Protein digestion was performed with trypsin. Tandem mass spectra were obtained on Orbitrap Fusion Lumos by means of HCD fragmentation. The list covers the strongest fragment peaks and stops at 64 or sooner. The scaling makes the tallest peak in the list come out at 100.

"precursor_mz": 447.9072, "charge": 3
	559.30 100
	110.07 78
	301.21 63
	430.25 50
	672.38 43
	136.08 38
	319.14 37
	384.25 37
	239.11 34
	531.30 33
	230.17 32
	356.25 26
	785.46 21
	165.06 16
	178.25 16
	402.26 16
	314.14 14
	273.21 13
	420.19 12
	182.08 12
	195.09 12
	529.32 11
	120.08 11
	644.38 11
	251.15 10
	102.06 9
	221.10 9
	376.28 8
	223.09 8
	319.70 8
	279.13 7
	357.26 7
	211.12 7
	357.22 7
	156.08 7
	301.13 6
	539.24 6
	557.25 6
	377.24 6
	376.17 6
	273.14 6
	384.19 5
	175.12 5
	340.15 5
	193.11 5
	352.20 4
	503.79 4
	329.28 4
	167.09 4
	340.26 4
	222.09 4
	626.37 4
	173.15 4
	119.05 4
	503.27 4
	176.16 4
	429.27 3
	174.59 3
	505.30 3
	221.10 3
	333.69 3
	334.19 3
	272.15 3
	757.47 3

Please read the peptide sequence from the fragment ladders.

Precursor m/z 447.9072, charge 3+, neutral mass 1340.700 Da.

y series, read from the C-terminus, beginning at water plus a proton (19.018):
y1 182.08: +163.06 = Y
y2 319.14: +137.06 = H
y3 420.19: +101.05 = T
y4 557.25: +137.06 = H
Last y ion to whole peptide (MH+): 784.46 = residues left unassigned

Take a proton (1.007) as the start and read the b series from the N-terminus:
b1 301.21: +300.20 = A with the terminal +229.16
b2 430.25: +129.04 = E
b3 559.30: +129.05 = E
b4 672.38: +113.08 = L/I
b5 785.46: +113.08 = L/I

This spectrum was matched to (tmt)-AEELLHTHY, which has a computed mass of 1340.693 Da. These steps cannot tell L from I.

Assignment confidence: confident
Peak annotations: 102.06 [Imm-E]; 110.07 [Imm-H]; 136.08 [Imm-Y]; 182.08 [y1]; 211.12 [int HT-CO]; 221.10 [int HT-H2O]; 230.17 [cleaved tag]; 239.11 [int HT]; 251.15 [int LH]; 273.21 [a1]; 279.13 [y4++]; 301.13 [y2-H2O]; 301.21 [b1]; 319.14 [y2]; 334.19 [int LHT-H2O]; 352.20 [int LHT]; 376.17 [int HTH]; 402.26 [a2]; 420.19 [y3]; 430.25 [b2]; 531.30 [a3]; 539.24 [y4-H2O]; 557.25 [y4]; 559.30 [b3]; 644.38 [a4]; 672.38 [b4]; 757.47 [a5]; 785.46 [b5]